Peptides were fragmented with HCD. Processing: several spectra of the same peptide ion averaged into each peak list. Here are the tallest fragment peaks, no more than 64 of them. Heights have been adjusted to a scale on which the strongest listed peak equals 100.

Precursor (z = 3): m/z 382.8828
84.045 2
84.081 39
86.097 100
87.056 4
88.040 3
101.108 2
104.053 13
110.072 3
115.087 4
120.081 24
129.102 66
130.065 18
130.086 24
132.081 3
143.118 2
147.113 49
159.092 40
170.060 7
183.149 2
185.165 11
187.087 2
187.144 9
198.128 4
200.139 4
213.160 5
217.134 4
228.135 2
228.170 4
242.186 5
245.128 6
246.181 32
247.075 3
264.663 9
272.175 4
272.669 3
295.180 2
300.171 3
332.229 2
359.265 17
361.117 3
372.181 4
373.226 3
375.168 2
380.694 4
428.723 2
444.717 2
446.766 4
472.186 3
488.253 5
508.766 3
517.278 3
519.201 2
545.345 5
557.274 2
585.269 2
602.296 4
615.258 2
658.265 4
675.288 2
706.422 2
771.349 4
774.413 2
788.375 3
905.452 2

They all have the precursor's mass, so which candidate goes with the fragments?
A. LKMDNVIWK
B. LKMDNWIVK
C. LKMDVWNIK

The answer is LKMDNWIVK, option B. Matched b and y ions by option: 9 for A, 12 for B and 7 for C.

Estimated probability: 0.99
Assignments:
immonium L/I: 86.097
y1-H2O: 129.102
y1: 147.113
immonium W: 159.092
immonium K-NH3: 84.081
y2: 246.181
y1-NH3: 130.086
y3: 359.265
immonium M: 104.053
int. IV-CO: 185.165
y4-NH3 2+: 264.663
b4: 488.253
b2: 242.186
int. IV: 213.160
y4: 545.345
immonium N: 87.056
y2-H2O: 228.170
int. WI-CO: 272.175
b6-NH3: 771.349
b5: 602.296
int. MDN: 361.117
y8-NH3 2+: 508.766
y8 2+: 517.278
b6: 788.375
int. WI: 300.171
int. MD: 247.075
immonium D: 88.040
b3: 373.226
b5-NH3: 585.269
y6: 774.413
y7: 905.452
y7-NH3 2+: 444.717
immonium K: 101.108
int. KMD: 375.168